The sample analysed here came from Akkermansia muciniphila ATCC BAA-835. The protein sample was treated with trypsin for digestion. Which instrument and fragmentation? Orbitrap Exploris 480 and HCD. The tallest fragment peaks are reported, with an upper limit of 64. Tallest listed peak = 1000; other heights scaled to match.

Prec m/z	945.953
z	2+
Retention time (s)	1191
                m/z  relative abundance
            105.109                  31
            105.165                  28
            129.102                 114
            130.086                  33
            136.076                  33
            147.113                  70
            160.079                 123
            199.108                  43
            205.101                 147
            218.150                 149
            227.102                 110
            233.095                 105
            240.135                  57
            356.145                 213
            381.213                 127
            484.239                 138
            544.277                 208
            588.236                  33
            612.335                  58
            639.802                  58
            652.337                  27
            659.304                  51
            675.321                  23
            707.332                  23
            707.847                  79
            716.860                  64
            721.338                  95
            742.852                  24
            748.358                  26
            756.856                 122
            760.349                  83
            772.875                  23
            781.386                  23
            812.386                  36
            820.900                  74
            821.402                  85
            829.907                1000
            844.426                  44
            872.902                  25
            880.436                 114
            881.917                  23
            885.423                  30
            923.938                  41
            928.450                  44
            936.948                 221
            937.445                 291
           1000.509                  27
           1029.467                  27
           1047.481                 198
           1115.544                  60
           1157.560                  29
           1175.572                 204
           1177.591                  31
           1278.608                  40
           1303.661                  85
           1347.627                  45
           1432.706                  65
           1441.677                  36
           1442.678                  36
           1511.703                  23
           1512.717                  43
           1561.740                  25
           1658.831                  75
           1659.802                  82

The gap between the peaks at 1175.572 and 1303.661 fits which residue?
The gap is 128.089, which matches lysine (K), residue mass 128.095.

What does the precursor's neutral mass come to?
Subtract 1.00728 from the m/z and multiply the result by 2: 1889.891 Da.

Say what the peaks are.
y1: 147.11
y2: 218.15
y3: 381.21
y4: 544.28
y5: 659.30
y6: 760.35
y8: 1047.48
y9: 1175.57
y10: 1303.66
y10²⁺: 652.34
y11: 1432.71
y11²⁺: 716.86
y12: 1561.74
y12²⁺: 781.39
y13²⁺: 829.91
y14²⁺: 880.44
b2: 233.10
b5: 588.24
b7: 844.43
b11: 1347.63
b14²⁺: 872.90
y1-H2O: 129.10
y1-NH3: 130.09
y8-H2O: 1029.47
y9-H2O: 1157.56
y11-H2O²⁺: 707.85
y12-NH3²⁺: 772.88
y13-H2O²⁺: 820.90
y13-NH3²⁺: 821.40
b8-NH3: 928.45
a2: 205.10
parent-H2O²⁺: 936.95
parent-NH3²⁺: 937.45
int TP: 199.11
int PE: 227.10
int PEE: 356.15
int PEEK: 484.24
int PEEKK: 612.34
imm Y: 136.08

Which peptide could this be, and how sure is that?
MTPEEKKTWTDYYAK
Confidence: almost certain

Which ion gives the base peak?
m/z 829.907 is y13²⁺: the last 13 residues (PEEKKTWTDYYAK), charge 2+.

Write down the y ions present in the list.
y1, y2, y3, y4, y5, y6, y8, y9, y10, y11, y12, y13 and y14.

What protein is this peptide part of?
Sulfatase (Amuc_1074, B2UR15), residues 288 to 302.

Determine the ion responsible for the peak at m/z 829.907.
For m/z 829.907, the assignment is y13²⁺: the last 13 residues (PEEKKTWTDYYAK), charge 2+.